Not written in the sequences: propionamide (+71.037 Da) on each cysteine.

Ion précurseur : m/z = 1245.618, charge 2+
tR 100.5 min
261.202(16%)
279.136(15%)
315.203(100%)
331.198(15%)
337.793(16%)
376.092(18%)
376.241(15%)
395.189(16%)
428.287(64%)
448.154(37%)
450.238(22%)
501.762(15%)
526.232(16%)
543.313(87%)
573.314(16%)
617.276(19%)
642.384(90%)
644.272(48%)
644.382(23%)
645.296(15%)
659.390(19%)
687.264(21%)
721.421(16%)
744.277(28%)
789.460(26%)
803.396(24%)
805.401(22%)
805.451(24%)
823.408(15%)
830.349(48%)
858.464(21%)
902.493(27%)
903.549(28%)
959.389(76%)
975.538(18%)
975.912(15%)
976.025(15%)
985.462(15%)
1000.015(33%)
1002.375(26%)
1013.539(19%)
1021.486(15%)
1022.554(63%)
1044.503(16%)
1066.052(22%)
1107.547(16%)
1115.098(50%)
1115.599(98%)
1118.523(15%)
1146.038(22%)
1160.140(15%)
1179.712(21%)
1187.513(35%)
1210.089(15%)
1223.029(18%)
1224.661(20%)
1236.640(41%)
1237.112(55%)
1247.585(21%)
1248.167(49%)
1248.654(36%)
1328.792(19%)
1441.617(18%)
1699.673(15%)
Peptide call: CGESPVWEEVSNSLLFVDIPAK
Conf.: good
Elemental formula: C112H172N26O36S; Theoretical neutral mass: 2489.2148 Da; Explained intensity: 36%; Bonds covered: 10 of 21; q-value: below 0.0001; Residues the ladder does not order: C1-S4, P5-V6, E9-V10, S11-L15, P20-K22
What each peak is: y3 at 315.203, y4 at 428.287, b4 at 448.154, y5 at 543.313, y6 at 642.384, b6 at 644.272, y7 at 789.460, b7 at 830.349, b8 at 959.389, y18-NH3²⁺ at 1013.539, b10 at 1187.513, precursor-NH3²⁺ at 1237.112

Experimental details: Derived from Homo sapiens. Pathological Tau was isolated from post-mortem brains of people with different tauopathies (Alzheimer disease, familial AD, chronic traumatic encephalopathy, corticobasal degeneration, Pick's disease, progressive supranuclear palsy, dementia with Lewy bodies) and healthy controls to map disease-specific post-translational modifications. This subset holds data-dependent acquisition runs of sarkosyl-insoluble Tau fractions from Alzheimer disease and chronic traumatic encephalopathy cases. Conditions of this sample: material: cerebral cortex; clinical group: chronic traumatic encephalopathy; extract: sarkosyl-insoluble fraction. The proteins underwent trypsin digestion. Recorded on timsTOF Pro.